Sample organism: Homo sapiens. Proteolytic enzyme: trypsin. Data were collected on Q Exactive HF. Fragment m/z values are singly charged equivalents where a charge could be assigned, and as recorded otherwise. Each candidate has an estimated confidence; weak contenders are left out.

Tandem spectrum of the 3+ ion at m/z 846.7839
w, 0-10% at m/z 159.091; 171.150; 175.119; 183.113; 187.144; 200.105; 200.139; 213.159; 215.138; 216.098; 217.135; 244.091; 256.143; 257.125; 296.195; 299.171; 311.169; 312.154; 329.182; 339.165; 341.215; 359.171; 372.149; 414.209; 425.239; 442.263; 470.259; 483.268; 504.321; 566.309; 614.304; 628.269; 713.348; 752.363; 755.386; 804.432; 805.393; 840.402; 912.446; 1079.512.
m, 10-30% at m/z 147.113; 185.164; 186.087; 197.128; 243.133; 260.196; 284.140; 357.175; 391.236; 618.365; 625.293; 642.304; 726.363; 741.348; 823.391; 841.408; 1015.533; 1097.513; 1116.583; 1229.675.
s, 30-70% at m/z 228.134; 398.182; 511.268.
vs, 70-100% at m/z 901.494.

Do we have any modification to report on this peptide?
The answer is no.

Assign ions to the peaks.
m/z 147.113: y1
m/z 159.091: imm(W)
m/z 185.164: int(LV-CO)
m/z 186.087: int(GQ)
m/z 187.144: int(LT-CO)
m/z 197.128: int(LT-H2O)
m/z 200.105: int(AGA)
m/z 200.139: a3
m/z 213.159: int(LV)
m/z 215.138: int(LT)
m/z 216.098: int(TN)
m/z 228.134: b3
m/z 243.133: int(LE)
m/z 244.091: int(GDA)
m/z 256.143: int(PW-CO)
m/z 257.125: int(AGQ)
m/z 260.196: y2
m/z 284.140: int(PW)
m/z 299.171: int(GQL)
m/z 329.182: a4
m/z 339.165: b4-H2O
m/z 341.215: int(QLV)
m/z 357.175: b4
m/z 359.171: int(NIM)
m/z 391.236: y3
m/z 398.182: int(NPW)
m/z 414.209: int(WNI)
m/z 442.263: a5
m/z 470.259: b5
m/z 504.321: y4
m/z 511.268: int(PWNI)
m/z 618.365: y5
m/z 642.304: b7
m/z 713.348: b8
m/z 752.363: b9-H2O
m/z 755.386: int(PWNIMI)
m/z 804.432: y6
m/z 823.391: b10-H2O
m/z 841.408: b10
m/z 901.494: y7
m/z 912.446: b11
m/z 1015.533: y8
m/z 1079.512: b13-H2O
m/z 1097.513: b13
m/z 1116.583: y9
m/z 1229.675: y10

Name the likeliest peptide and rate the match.
GGLELGDAGAAGQLVLTNPWNIMIK, probability 99%

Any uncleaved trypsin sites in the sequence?
No.